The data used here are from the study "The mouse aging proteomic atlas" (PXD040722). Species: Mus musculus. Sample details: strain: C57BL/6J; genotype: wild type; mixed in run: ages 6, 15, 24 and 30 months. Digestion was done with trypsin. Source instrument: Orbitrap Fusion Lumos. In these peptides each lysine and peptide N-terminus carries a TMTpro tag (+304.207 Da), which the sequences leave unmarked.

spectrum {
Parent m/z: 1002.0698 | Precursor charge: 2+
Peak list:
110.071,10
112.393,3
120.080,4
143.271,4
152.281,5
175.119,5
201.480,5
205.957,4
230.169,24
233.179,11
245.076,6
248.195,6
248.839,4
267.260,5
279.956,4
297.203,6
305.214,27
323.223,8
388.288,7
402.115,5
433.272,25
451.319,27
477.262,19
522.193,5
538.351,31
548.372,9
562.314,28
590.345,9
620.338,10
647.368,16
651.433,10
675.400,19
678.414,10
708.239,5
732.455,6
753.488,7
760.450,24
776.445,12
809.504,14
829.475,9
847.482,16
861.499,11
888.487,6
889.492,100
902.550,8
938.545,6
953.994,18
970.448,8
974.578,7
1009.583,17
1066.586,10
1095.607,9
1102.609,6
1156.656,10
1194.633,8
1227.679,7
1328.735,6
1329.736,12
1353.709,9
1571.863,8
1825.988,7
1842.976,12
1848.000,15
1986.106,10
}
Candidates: {"QEITAFAEGTISK": 0.99}
Matched intensity: 35%
Cleavages seen: 11 of 12
Protein: Titin (Ttn, A2ASS6)
Neutral mass: 2002.125 Da
Interpreted peaks:
mz,ion
451.319,y1
538.351,y2
651.433,y3
809.504,y5
938.545,y6
1009.583,y7
1156.656,y8
1227.679,y9
1328.735,y10
433.272,b1
562.314,b2
675.400,b3
776.445,b4
847.482,b5
1194.633,b8
829.475,b5-H2O
120.080,immonium F
305.214,intact tag